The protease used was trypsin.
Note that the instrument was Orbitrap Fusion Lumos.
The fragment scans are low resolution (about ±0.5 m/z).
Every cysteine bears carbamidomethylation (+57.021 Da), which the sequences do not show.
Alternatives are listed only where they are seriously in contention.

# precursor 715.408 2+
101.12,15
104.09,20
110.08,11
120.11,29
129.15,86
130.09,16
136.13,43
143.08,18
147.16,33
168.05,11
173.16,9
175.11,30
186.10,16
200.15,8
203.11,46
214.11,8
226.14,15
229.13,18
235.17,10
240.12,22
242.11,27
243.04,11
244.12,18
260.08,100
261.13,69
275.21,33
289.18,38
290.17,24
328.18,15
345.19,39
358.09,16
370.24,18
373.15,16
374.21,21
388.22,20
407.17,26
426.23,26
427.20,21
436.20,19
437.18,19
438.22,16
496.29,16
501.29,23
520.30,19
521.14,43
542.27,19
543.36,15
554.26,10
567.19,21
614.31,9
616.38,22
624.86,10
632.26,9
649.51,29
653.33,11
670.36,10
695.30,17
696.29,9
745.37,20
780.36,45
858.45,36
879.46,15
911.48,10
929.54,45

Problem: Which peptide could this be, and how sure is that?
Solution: MAGLQALEDIIKK (99%)

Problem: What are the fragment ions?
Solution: y1-H2O at 129.15 | y1 at 147.16 | a2 at 175.11 | b2 at 203.11 | b3-H2O at 242.11 | b3 at 260.08 | y2 at 275.21 | a4 at 345.19 | y3-H2O at 370.24 | b4 at 373.15 | y3 at 388.22 | b5 or y4 at 501.29 | b6-H2O at 554.26 | y5 at 616.38 | y6 at 745.37 | y7 at 858.45 | b9-H2O or y8-H2O at 911.48 | y8 at 929.54